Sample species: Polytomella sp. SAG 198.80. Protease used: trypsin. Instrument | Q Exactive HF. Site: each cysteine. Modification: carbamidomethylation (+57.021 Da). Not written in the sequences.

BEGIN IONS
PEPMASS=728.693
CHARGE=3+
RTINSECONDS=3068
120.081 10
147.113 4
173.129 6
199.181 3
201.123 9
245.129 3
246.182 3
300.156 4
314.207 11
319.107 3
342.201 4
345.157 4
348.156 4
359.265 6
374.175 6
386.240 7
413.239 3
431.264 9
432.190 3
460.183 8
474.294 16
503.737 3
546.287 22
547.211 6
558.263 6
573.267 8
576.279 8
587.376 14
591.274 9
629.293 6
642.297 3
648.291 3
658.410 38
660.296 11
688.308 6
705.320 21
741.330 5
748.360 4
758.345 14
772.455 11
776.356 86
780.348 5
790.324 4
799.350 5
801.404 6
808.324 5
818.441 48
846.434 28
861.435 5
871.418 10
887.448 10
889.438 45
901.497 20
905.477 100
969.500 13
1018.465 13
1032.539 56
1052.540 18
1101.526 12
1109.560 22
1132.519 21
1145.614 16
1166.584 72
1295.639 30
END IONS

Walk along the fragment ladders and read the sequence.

The precursor at m/z 728.693, charge 3+, has a neutral mass of 2183.057 Da.

Stepping through the y ions from the C-terminus, beginning from water plus a proton (19.018):
y1 147.113: +128.095 = K
y2 246.182: +99.069 = V
y3 359.265: +113.083 = L/I
y4 474.294: +115.029 = D
y5 587.376: +113.082 = L/I
y6 658.410: +71.034 = A
y7 818.441: +160.031 = C(+57.02)
y8 905.477: +87.036 = S
y9 1052.540: +147.063 = F
y10 1109.560: +57.020 = G
y11 1166.584: +57.024 = G
y12 1295.639: +129.055 = E
Difference between MH+ and the last y ion: 888.43 = unidentified residues

b ions, from the N-terminus, starting at a proton (1.007):
b? 576.279: +575.272 = unidentified residues
b? 705.320: +129.041 = E
b? 776.356: +71.036 = A
b? 889.438: +113.082 = L/I
b? 1018.465: +129.027 = E
b? 1132.519: +114.054 = perhaps N, or G + G

Partial sequence: <575.272>EALEGGFSCALDLVK. Read L as L or I.

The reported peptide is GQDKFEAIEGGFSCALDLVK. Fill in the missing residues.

- GQDKF: calculated 575.270, observed 575.272
The whole peptide comes to 2183.057 Da, against 2183.057 measured.

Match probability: 99%
Matched peaks: y8 = 905.48, b7 = 776.36, y11 = 1166.58, y7 = 818.44, b8 = 889.44, y6 = 658.41, y12 = 1295.64, y10-H2O++ = 546.29, y10 = 1109.56, b11 = 1132.52, b6 = 705.32, y9 = 1052.54, y4 = 474.29, b7-H2O = 758.35, y5 = 587.38, b9 = 1018.47, b8-H2O = 871.42, immonium F = 120.08, y8-H2O = 887.45, internal CALD = 460.18, b5 = 576.28, b5-H2O = 558.26, y7-NH3 = 801.40, y3 = 359.27, b15++ = 799.35, internal IEG = 300.16, internal FEA = 348.16, y1 = 147.11, internal CAL = 345.16, internal LDL = 342.20, a7 = 748.36, internal SCA = 319.11, y2 = 246.18, internal ALDL = 413.24, internal SCAL = 432.19